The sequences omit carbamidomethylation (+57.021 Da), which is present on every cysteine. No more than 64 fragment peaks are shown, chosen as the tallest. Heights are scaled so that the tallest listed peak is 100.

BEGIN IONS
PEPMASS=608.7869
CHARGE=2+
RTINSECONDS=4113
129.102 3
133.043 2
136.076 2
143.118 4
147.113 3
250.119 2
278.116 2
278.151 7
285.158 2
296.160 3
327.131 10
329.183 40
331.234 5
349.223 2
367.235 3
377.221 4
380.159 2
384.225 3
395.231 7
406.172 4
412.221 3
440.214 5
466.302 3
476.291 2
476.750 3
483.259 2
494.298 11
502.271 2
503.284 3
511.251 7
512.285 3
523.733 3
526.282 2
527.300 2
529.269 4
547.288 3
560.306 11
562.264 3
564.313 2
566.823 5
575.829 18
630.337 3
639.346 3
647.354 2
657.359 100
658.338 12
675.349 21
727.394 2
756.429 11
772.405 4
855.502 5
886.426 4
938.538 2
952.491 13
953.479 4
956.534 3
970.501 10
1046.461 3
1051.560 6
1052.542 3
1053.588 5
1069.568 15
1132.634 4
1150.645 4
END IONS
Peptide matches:
1. GLCGMVWEHK - 30%
2. anything else - 70%
Fragment ions: y1-H2O = 129.102, imm C(cam) = 133.043, a2 = 143.118, y1 = 147.113, y8²⁺ = 523.733, y7 = 886.426, y8 = 1046.461

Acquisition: Protein cleavage by trypsin. Data were collected with HCD fragmentation on Orbitrap Fusion Lumos.